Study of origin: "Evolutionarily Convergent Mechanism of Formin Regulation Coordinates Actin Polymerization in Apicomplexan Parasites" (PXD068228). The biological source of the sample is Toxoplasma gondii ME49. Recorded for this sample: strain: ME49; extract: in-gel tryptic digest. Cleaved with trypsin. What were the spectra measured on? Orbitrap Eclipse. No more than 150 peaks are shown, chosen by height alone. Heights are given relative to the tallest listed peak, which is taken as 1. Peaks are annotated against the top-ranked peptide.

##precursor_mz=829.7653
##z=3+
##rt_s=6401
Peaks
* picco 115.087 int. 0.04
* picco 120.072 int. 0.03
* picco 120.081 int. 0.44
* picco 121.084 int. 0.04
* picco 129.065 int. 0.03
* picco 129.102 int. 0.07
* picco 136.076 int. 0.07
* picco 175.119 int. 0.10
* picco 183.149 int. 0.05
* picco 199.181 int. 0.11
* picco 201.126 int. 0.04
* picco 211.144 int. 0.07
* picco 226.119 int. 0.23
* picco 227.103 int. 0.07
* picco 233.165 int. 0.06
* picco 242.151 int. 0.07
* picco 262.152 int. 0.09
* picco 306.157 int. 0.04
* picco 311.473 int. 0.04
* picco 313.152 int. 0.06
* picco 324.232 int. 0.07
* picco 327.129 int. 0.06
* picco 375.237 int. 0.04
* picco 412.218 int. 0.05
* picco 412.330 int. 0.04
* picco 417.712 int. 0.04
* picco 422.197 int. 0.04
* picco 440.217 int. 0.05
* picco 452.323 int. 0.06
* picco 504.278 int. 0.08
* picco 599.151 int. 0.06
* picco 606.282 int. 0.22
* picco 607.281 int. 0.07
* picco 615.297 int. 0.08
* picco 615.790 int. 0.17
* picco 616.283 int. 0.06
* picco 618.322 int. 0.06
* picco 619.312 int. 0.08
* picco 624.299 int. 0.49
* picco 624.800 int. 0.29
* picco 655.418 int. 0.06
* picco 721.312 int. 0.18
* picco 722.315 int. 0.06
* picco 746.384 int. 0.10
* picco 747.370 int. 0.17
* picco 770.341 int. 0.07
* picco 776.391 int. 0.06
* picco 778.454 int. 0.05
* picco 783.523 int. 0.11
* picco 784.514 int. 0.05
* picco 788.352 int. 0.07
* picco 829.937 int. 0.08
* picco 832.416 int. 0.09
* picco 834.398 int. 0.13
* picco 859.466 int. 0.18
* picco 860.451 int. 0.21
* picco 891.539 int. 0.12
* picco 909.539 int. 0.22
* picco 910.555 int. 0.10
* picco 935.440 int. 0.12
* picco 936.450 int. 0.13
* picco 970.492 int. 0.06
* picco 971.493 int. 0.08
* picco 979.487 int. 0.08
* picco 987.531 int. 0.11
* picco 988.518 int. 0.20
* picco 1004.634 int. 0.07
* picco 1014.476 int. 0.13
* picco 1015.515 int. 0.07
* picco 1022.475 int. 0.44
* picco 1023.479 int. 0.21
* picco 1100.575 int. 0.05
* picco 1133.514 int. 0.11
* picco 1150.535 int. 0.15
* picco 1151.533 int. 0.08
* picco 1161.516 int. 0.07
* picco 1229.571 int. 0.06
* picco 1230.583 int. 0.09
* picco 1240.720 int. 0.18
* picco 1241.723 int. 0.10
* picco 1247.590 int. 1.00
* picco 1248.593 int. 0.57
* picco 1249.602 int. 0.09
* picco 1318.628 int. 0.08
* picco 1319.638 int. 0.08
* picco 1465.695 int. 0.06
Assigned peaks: 175.119 [y1+], 262.152 [y2+], 375.237 [y3+], 504.278 [y4+], 618.322 [y5+], 746.384 [y6+], 859.466 [y7+], 987.531 [y8+], 324.232 [b3+], 970.492 [y8-NH3+], 199.181 [a2+], 120.081 [Imm-F], 121.084 [Imm-F M+1], 971.493 [y8-NH3+ M+1]
Proposed peptide: LLPLEAM[Oxidation]ETPEFLQLQNEISR [very likely]
Mods: oxidation on M7
Calculated monoisotopic mass: 2486.2727 Da
Precursor error: +0.6 ppm
Intensity explained: 15%
Bond coverage: 9 of 20
Measured neutral mass: 2486.274 Da
Order not shown by the fragments: L1-P3, L4-L13